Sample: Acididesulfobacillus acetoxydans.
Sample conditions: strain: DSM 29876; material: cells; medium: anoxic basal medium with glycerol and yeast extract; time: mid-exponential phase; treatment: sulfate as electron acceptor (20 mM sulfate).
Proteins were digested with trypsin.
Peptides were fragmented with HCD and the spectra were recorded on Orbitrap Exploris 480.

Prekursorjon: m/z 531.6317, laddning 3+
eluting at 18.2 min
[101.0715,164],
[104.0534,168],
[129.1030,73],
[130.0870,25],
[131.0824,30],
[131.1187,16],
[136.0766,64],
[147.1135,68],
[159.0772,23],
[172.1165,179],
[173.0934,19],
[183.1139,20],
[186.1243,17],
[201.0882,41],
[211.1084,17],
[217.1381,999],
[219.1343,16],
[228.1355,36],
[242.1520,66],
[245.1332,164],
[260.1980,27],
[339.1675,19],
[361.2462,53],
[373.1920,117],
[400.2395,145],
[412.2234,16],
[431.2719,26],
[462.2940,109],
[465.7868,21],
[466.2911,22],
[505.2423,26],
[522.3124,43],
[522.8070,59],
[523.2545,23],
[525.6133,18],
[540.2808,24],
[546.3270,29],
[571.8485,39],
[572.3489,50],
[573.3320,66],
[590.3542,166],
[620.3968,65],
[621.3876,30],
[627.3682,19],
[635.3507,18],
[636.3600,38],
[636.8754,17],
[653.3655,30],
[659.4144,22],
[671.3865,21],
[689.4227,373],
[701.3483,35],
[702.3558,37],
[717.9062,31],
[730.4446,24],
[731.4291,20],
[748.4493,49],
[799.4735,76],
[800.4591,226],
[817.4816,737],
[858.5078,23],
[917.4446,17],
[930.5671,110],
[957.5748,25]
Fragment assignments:
y1 147.1135
y6 546.3270
y7 659.4144
y8 730.4446
y9 858.5078
y10 957.5748
y12++ 571.8485
y14++ 717.9062
b2 159.0772
y1-H2O 129.1030
y1-NH3 130.0870
y13-H2O++ 627.3682
b9-NH3 917.4446
a2 131.0824
imm. Q 101.0715
imm. Y 136.0766
y12++ isotope 572.3489
Peptide: GTYEGKVQALTAAGVK - 90%
PTMs: none
Elemental formula: C70H117N19O23
Theoretical neutral mass: 1591.8570 Da
Matched intensity: 14%
Bond coverage: 8 of 15
Measured neutral mass: 1591.873 Da
Residues the ladder does not order: G1-T2, Y3-E4, G5-K6, T11-V15
Another precursor seems to contribute: MIQVQTTLK/2 at m/z 531.31, with b2 245.1332, y2 260.1980, y3 361.2462, b3 373.1920, y4 462.2940, y5 590.3542, y6 689.4227, y7 817.4816, y8 930.5671